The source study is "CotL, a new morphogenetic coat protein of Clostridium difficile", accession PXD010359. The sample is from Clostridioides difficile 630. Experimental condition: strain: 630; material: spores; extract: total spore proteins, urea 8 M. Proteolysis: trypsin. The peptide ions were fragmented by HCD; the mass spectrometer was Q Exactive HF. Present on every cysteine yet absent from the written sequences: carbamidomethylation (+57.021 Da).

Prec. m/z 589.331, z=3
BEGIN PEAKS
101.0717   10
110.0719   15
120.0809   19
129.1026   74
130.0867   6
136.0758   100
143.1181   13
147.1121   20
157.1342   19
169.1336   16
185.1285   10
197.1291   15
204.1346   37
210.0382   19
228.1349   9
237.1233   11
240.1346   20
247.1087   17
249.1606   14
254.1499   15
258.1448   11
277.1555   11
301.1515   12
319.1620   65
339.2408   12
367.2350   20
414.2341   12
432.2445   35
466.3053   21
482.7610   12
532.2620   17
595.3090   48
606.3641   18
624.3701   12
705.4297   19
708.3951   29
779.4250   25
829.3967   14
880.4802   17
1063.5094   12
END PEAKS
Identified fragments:
ion	m/z
y1-H2O	129.1026
y1-NH3	130.0867
imm Y	136.0758
y1	147.1121
int AI-CO	157.1342
int PV-CO	169.1336
int AI	185.1285
int PV	197.1291
y2	204.1346
b2-H2O	240.1346
int IY-CO	249.1606
int PVG	254.1499
b2	258.1448
int IY	277.1555
y3-H2O	301.1515
y3	319.1620
int PVGL	367.2350
y4-H2O	414.2341
y4	432.2445
int PVGLV	466.3053
y5	595.3090
b6-H2O	606.3641
b6	624.3701
b7-H2O	705.4297
y6	708.3951
y7	779.4250
y8	880.4802
Proposed peptides:
* EKPVGLVYTAIYIN[Deamidated]GK	99%
Elemental formula: C83H132N18O24 | Intensity explained: 80% | Source protein: Putative competence-damage inducible protein (cinA, Q18BS8) | Protein positions: 369-384 | Observed mass: 1764.971 Da | Residues the ladder does not order: E1-K2, P3-L6, V7-Y8